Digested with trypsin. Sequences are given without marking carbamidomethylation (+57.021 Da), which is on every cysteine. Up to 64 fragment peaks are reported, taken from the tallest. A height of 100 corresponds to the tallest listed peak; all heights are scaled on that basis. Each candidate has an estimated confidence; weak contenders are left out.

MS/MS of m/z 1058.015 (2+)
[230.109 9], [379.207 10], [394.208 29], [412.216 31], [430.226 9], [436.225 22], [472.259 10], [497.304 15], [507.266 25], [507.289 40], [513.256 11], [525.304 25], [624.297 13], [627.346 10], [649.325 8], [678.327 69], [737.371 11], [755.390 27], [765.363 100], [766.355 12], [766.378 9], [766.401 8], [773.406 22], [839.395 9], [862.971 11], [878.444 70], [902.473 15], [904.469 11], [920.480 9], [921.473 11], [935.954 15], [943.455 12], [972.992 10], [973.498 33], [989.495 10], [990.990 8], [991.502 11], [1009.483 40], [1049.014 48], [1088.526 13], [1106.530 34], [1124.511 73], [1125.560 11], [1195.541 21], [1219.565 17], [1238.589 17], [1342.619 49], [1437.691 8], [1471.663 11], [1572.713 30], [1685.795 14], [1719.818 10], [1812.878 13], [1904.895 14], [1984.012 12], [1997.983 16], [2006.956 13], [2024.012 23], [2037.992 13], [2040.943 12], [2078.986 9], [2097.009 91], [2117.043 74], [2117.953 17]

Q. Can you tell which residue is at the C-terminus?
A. R, that is, arginine.

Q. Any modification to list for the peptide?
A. No, there is none to report.

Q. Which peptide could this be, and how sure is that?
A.
* AGTLSITEFADMLSGNAGGFR - 99%

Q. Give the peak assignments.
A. 765.363: y8; 1124.511: y11; 878.444: y9; 678.327: y7; 1342.619: y13; 1049.014: parent-H2O++; 1009.483: y10; 1106.530: b11; 973.498: b10-H2O; 412.216: b5-H2O; 1572.713: y15; 755.390: b8-H2O; 507.266: y5; 525.304: b6-H2O; 436.225: y4; 773.406: b8; 1195.541: y12; 1219.565: b12-H2O; 902.473: b9-H2O; 1685.795: y16; 1088.526: b11-H2O; 943.455: y18++; 1471.663: y14; 991.502: b10; 379.207: y3; 1719.818: b18-NH3; 430.226: b5; 920.480: b9; 230.109: b3; 1437.691: b14

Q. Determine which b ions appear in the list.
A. b3, b5, b8, b9, b10, b11 and b14.